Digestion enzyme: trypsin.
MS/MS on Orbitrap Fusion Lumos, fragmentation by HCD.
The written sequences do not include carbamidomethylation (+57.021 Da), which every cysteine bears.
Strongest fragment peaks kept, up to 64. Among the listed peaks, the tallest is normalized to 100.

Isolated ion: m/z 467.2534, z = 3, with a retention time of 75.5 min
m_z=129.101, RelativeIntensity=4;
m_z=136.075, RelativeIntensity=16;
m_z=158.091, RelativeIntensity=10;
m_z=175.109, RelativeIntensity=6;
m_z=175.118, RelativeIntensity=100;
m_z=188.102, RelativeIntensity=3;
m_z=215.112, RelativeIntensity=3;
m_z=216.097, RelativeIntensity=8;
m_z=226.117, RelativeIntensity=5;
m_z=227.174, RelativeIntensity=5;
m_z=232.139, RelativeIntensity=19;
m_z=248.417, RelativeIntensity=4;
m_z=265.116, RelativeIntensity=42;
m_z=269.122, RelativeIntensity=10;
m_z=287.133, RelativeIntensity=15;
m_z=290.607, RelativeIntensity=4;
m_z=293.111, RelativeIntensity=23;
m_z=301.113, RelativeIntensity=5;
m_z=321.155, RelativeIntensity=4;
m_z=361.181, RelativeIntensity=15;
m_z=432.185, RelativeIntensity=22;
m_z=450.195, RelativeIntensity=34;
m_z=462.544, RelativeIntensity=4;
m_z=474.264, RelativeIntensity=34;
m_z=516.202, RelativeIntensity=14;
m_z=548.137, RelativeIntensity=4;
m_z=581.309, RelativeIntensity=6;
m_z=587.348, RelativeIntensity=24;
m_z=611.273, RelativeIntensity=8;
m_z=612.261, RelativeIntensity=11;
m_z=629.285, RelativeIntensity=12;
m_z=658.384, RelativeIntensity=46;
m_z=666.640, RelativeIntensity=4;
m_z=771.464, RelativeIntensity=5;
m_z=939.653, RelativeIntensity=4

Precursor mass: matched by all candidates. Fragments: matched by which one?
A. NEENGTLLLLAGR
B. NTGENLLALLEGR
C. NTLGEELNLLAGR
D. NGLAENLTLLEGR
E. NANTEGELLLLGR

Select B (NTGENLLALLEGR). A count of matched b and y ions gives 2 for A, 10 for B, 3 for C, 5 for D and 2 for E.

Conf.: 0.99
Ion assignments: 175.118 [y(1)]; 658.384 [y(6)]; 474.264 [y(4)]; 587.348 [y(5)]; 232.139 [y(2)]; 361.181 [y(3)]; 516.202 [b(5)]; 629.285 [b(6)]; 612.261 [b(6)-NH3]; 158.091 [y(1)-NH3]; 611.273 [b(6)-H2O]; 216.097 [b(2)]; 771.464 [y(7)]; 227.174 [internal LL]; 301.113 [internal GEN]; 215.112 [y(2)-NH3]; 188.102 [a(2)]